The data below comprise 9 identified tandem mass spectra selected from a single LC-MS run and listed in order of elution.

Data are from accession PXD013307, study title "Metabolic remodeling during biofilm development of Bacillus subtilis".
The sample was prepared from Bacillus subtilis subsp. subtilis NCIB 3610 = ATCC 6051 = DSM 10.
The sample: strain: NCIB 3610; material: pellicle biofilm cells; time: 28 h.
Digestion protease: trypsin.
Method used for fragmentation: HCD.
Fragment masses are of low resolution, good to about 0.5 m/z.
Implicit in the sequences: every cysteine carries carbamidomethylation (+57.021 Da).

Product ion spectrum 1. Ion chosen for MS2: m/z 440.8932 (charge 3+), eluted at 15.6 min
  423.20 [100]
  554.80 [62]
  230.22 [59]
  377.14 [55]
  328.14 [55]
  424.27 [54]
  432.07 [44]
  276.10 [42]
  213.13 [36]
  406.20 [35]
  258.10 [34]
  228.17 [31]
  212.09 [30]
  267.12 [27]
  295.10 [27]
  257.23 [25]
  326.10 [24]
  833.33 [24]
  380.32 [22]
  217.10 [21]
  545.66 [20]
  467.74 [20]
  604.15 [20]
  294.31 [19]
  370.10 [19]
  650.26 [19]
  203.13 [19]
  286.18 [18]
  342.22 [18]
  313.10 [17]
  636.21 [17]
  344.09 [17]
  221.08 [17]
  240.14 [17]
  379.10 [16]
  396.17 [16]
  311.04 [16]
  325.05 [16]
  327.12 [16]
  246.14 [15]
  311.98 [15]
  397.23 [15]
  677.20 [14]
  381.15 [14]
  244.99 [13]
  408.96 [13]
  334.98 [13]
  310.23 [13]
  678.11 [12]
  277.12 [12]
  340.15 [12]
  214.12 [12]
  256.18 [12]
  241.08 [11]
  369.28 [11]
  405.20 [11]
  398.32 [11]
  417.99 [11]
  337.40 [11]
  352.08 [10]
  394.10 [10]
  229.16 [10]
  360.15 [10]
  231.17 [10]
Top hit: LVSSEQGTKDEK
Reliability: 0.90
Mods: none | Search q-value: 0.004 | Precursor neutral mass: 1319.658 Da | Order not fixed by the main ion series: L1-V2, E5-D10, E11-K12
Peaks accounted for: y(10)++ = 554.80 | y(2) = 276.10 | b(2) = 213.13 | y(8)++ = 467.74

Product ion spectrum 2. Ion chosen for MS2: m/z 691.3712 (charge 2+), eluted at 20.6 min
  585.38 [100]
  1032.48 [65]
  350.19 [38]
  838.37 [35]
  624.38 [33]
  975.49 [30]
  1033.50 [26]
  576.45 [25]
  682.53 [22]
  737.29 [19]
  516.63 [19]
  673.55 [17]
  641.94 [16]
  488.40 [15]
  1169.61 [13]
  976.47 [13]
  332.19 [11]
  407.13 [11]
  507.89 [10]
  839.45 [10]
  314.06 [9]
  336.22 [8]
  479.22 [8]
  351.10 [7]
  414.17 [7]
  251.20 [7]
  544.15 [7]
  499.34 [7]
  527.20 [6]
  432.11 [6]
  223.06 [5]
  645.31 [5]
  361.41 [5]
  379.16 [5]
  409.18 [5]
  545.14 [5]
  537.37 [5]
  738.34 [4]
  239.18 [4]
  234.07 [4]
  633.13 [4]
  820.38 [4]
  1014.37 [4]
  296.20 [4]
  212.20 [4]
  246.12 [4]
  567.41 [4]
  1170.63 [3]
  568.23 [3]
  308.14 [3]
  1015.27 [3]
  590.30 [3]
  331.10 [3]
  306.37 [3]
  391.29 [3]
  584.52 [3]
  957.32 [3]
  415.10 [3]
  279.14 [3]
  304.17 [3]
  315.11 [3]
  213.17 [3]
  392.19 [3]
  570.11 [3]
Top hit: VLHGHTISQYAR
Reliability: 0.99
Mods: none | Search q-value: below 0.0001 | Precursor neutral mass: 1380.728 Da | Order not fixed by the main ion series: A11-R12
Peaks accounted for: y(10)++ = 585.38 | y(9) = 1032.48 | b(3) = 350.19 | y(7) = 838.37 | y(5) = 624.38 | y(8) = 975.49 | y(9) isotope = 1033.50 | y(10)-H2O++ = 576.45 | prec-H2O++ = 682.53 | y(6) = 737.29 | y(9)++ = 516.63 | y(11)++ = 641.94 | y(8)++ = 488.40 | y(10) = 1169.61 | y(8) isotope = 976.47 | b(3)-H2O = 332.19 | b(4) = 407.13 | y(9)-H2O++ = 507.89 | y(7) isotope = 839.45 | b(3) isotope = 351.10 | b(5) = 544.15 | b(6) = 645.31 | a(4) = 379.16 | y(3) = 409.18 | y(4) = 537.37 | y(6) isotope = 738.34 | y(7)-H2O = 820.38 | y(2) = 246.12 | y(10) isotope = 1170.63 | y(3)-H2O = 391.29

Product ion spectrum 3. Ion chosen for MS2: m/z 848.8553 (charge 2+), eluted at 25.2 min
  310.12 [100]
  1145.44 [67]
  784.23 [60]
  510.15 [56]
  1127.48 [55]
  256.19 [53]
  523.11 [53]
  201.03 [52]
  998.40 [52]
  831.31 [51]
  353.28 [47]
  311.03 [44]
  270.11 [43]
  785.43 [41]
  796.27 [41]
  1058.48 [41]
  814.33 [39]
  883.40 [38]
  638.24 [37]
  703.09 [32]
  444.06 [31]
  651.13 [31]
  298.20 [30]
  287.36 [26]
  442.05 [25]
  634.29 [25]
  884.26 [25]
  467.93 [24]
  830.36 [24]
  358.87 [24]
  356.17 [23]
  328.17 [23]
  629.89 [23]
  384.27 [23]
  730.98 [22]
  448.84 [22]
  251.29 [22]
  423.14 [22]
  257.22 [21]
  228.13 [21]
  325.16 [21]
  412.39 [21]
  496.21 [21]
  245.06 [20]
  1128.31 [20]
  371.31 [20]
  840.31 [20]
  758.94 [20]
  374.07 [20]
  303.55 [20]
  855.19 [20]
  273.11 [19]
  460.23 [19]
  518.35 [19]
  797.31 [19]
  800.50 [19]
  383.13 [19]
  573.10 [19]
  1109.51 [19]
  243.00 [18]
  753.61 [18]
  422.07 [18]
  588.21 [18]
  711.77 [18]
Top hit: SLSTYSDEYQSCEK
Reliability: 0.90
Mods: only the fixed ones | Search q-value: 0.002 | Precursor neutral mass: 1695.696 Da | Order not fixed by the main ion series: S1-L2, S3-Y5, D7-E8, S11-K14
Peaks accounted for: y(9) = 1145.44 | y(4) = 523.11 | b(2) = 201.03 | b(3)-H2O = 270.11 | y(8) = 1058.48 | y(6) = 814.33 | b(8) = 883.40 | y(5) = 651.13 | y(5)-NH3 = 634.29 | b(8) isotope = 884.26 | b(4)-H2O = 371.31

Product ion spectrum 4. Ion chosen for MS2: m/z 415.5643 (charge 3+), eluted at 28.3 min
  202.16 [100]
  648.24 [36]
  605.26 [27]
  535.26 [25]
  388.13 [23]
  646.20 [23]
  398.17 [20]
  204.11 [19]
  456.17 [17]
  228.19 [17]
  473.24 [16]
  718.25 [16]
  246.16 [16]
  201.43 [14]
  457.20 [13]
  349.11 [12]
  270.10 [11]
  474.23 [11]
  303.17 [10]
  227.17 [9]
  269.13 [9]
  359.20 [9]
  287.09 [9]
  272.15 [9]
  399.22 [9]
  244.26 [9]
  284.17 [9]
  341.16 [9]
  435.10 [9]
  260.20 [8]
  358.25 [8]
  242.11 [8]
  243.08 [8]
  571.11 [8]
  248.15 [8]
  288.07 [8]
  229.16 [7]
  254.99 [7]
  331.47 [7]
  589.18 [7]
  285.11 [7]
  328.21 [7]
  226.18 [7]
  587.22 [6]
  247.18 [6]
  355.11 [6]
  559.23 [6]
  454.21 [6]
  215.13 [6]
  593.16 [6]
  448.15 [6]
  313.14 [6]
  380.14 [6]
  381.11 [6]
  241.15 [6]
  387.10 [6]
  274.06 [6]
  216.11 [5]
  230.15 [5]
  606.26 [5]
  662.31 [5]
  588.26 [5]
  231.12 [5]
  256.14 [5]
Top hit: RALDQGMNIVK
Reliability: 0.90
Mods: none | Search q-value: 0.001 | Precursor neutral mass: 1243.671 Da | Order not fixed by the main ion series: R1-L3, Q5-G6, V10-K11
Peaks accounted for: b(4) = 456.17 | b(2) or y(2)-H2O = 228.19 | y(4) = 473.24 | y(2) = 246.16 | y(5)++ = 303.17 | y(3) = 359.20 | b(3) = 341.16 | a(3) = 313.14

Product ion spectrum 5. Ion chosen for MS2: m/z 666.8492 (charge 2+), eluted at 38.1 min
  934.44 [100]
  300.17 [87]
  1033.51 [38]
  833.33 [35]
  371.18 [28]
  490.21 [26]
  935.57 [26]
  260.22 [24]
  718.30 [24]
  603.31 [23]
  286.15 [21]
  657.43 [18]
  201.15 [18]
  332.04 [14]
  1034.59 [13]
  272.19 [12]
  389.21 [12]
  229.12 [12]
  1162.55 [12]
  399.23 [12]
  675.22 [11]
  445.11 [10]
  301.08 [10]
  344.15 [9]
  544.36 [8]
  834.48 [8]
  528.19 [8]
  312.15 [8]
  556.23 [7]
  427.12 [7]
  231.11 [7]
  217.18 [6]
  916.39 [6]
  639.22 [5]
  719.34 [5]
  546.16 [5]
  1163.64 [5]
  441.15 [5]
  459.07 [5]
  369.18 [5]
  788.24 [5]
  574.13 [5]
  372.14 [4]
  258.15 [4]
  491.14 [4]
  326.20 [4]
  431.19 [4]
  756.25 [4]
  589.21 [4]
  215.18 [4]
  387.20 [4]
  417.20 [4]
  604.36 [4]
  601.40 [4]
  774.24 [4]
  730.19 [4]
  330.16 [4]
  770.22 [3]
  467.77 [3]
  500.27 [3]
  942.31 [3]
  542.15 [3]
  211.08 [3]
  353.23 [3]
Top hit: IGEVTDDLTEIK
Reliability: 0.99
Mods: none | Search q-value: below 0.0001 | Precursor neutral mass: 1331.684 Da | Order not fixed by the main ion series: I1-G2, I11-K12
Peaks accounted for: y(8) = 934.44 | b(3) = 300.17 | y(9) = 1033.51 | y(7) = 833.33 | a(4) or y(3)-H2O = 371.18 | y(4) = 490.21 | y(8) isotope = 935.57 | y(2) = 260.22 | y(6) = 718.30 | y(5) = 603.31 | y(9) isotope = 1034.59 | a(3) = 272.19 | y(3) = 389.21 | y(10) = 1162.55 | b(4) = 399.23 | y(7) isotope = 834.48 | y(6) isotope = 719.34 | y(10) isotope = 1163.64 | y(4) isotope = 491.14 | y(7)++ = 417.20 | y(5) isotope = 604.36 | b(7) = 730.19 | y(8)++ = 467.77 | b(5) = 500.27

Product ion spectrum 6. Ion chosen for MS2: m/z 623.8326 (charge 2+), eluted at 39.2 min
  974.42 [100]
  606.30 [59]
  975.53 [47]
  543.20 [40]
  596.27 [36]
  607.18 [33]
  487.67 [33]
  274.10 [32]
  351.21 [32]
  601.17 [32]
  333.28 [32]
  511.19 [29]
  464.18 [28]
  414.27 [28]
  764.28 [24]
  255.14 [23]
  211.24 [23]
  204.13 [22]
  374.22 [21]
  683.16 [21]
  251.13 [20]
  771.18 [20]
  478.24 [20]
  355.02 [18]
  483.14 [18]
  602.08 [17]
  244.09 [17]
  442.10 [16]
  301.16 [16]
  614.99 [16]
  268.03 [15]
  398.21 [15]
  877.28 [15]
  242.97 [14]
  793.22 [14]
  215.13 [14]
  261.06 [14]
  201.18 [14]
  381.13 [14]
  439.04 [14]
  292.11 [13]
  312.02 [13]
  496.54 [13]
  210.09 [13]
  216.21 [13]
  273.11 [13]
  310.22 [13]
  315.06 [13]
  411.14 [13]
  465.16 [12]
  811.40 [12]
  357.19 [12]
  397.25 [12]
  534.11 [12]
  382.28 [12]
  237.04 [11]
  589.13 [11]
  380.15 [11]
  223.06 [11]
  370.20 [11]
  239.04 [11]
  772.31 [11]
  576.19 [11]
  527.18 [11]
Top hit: GSQPLYHLFGK
Reliability: 0.99
Mods: none | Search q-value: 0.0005 | Precursor neutral mass: 1245.651 Da | Order not fixed by the main ion series: G1-Q3, G10-K11
Peaks accounted for: y(8) = 974.42 | y(8) isotope = 975.53 | y(8)++ = 487.67 | y(3) = 351.21 | y(5) = 601.17 | y(4) = 464.18 | y(6) = 764.28 | y(2) = 204.13 | b(5) = 483.14 | y(5) isotope = 602.08 | y(5)++ = 301.16 | prec-H2O++ = 614.99 | y(7) = 877.28 | b(3) = 273.11 | b(4) = 370.20

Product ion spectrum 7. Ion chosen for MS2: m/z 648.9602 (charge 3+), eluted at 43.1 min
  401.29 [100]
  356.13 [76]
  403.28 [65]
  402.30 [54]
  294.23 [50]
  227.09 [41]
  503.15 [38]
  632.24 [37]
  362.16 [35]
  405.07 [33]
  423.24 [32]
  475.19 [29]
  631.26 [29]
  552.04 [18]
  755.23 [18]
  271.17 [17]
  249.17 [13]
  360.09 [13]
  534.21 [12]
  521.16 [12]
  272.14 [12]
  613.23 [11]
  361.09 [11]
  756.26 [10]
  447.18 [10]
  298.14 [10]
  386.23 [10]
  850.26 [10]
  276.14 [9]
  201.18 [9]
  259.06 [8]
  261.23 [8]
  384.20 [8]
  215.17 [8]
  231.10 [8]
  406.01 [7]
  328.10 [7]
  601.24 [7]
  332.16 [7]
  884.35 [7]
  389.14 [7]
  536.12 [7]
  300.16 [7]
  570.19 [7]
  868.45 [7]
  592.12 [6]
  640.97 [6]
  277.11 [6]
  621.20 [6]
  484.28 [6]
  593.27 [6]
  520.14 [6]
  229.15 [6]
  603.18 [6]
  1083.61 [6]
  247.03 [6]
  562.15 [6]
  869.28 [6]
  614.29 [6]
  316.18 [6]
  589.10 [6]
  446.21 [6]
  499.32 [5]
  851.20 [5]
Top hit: KTEDDFNIVECFDANK
Reliability: 0.90
Mods: only the fixed ones | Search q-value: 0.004 | Precursor neutral mass: 1943.859 Da | Order not fixed by the main ion series: K1-D5, F6-N7, I8-F12, N15-K16
Peaks accounted for: y(4) = 447.18 | b(7) = 850.26 | y(2) = 261.23 | y(3) = 332.16 | b(5) = 589.10 | b(7) isotope = 851.20

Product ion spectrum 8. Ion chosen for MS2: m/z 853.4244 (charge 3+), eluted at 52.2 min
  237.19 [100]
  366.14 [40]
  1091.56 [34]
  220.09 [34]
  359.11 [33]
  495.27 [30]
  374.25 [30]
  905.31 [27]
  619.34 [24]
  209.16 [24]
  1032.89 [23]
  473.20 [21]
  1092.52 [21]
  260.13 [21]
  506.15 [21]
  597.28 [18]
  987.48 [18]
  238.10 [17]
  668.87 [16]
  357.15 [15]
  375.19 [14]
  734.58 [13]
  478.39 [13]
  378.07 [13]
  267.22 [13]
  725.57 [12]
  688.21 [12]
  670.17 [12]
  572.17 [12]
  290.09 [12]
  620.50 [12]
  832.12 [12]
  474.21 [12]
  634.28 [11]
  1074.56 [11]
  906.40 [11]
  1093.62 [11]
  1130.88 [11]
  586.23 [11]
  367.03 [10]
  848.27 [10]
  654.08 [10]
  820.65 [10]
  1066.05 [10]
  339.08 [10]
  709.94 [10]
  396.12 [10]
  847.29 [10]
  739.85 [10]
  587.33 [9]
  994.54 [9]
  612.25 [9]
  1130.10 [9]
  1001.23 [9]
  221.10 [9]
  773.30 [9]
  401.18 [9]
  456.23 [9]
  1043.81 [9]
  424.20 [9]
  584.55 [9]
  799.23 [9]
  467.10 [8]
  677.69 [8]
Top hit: VHEEPM[Oxidation]NYNHSLPFNFIVNLK
Reliability: 0.99
Mods: oxidation on M6 | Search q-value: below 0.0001 | Precursor neutral mass: 2557.251 Da | Order not fixed by the main ion series: V1-H2, P5-H10, N15-F16, L20-K21
Peaks accounted for: b(2) = 237.19 | b(3) = 366.14 | y(9) = 1091.56 | b(4) = 495.27 | y(3) = 374.25 | a(2) = 209.16 | y(4) = 473.20 | y(9) isotope = 1092.52 | y(2) = 260.13 | b(11)-H2O++ = 668.87 | y(3)-NH3 = 357.15 | b(12)++ = 734.58 | b(10)++ = 634.28 | y(9)-NH3 = 1074.56 | y(5) = 586.23 | b(3) isotope = 367.03 | y(8) = 994.54 | y(4)-NH3 = 456.23 | y(7)++ = 424.20 | b(11)++ = 677.69

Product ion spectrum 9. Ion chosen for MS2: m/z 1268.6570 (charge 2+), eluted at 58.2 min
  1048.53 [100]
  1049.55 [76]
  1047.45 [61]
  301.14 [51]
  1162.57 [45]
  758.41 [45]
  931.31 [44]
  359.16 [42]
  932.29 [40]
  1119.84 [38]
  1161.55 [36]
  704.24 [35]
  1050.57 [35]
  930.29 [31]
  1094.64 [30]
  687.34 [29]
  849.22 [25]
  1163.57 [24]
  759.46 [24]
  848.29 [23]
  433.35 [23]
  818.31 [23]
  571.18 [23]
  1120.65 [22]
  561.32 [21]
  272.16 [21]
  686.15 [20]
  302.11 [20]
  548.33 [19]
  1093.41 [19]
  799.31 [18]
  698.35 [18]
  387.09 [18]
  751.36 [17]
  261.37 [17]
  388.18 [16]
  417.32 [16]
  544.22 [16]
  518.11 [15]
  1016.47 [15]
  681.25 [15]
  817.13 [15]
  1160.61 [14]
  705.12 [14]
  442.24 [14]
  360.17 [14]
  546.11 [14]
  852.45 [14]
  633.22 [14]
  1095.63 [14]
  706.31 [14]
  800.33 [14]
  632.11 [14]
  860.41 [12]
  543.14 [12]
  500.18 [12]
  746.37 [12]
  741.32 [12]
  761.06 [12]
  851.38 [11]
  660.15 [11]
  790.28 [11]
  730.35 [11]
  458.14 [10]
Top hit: SAIDMADLITESEIPVTAYVNKR
Reliability: 0.90
Mods: none | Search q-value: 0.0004 | Precursor neutral mass: 2535.299 Da | Order not fixed by the main ion series: S1-I3, A6-D7, T10-E13, P15-V16, T17-V20, N21-R23
Peaks accounted for: y(9) = 1047.45 | a(4) = 359.16 | b(7) = 704.24 | b(9) = 930.29 | b(6)-H2O = 571.18 | b(3) = 272.16 | b(7)-H2O = 686.15 | b(8)-H2O = 799.31 | b(4) = 387.09 | y(3) = 417.32 | b(5) = 518.11 | b(8) = 817.13 | y(10) = 1160.61 | b(7) isotope = 705.12 | y(15)++ = 860.41 | b(5)-H2O = 500.18 | y(7) = 851.38